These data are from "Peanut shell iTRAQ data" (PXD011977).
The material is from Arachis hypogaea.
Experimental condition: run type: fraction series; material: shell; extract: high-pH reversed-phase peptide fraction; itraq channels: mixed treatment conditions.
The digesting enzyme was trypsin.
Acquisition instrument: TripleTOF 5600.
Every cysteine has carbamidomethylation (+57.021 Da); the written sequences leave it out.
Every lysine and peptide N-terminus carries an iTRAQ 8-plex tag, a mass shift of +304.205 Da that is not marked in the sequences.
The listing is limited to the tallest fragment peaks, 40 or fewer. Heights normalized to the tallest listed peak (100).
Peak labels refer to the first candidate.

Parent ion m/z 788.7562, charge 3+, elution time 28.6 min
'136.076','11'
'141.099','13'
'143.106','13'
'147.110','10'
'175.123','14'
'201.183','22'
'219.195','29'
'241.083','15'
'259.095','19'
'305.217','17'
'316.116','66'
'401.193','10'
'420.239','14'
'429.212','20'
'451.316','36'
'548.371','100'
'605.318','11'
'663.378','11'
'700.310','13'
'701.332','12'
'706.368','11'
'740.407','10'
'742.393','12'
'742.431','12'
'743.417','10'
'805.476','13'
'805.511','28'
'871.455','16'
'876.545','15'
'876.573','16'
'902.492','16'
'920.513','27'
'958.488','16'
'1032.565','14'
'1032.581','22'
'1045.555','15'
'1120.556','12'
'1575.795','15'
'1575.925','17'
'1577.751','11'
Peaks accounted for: b7 (920.513), b7-H2O (902.492), y7 (871.455), y8 (958.488)
Candidate peptides:
- VGSDLGSISGAASSEPLEVER | 60%